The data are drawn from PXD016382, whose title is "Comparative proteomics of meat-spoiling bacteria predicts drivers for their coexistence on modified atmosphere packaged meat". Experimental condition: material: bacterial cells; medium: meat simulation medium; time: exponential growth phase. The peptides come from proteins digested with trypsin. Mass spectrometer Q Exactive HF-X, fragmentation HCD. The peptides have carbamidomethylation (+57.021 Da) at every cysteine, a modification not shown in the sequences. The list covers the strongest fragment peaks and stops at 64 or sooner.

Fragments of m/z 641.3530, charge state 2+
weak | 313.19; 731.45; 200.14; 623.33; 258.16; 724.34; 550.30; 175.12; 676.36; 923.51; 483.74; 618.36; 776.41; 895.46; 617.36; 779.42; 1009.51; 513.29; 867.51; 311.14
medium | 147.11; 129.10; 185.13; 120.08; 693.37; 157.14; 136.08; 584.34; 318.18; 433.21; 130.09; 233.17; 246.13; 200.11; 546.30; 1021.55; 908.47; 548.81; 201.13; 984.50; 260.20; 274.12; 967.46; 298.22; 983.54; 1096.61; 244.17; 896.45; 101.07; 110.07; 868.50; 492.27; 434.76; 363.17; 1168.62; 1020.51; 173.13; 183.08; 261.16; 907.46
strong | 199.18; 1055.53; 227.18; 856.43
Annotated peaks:
147.11,y(1) +K
261.16,y(2) +N
318.18,y(3) +G
433.21,y(4) +D
546.30,y(5) +L
693.37,y(6) +F
856.43,y(7) +Y
1055.53,y(9) +AQ
1168.62,y(10) +I
227.18,b(2) +II
298.22,b(3) +A
1021.55,b(9)
129.10,y(1)-H2O
130.09,y(1)-NH3
967.46,y(8)-NH3
483.74,y(8)-H2O++
199.18,a(2)
200.11,internal AQ
311.14,internal YF
313.19,internal IAQ
363.17,internal AQY
101.07,imm Q
120.08,imm F
136.08,imm Y
Sequence: IIAQYFLDGNK 0.99
Modifications: none | Error: +11.7 ppm | Protein: MurR/RpiR family transcriptional regulator (RAK27_00140, A0AAW9K3Z1) | Residues: 22-32
Apparently also in the isolation window: IALDHIDEIIK (2+, m/z 640.38): b(2) 185.13, y(2) 260.20, b(5) 550.30, y(5) 617.36, y(7) 867.51, b(8) 907.46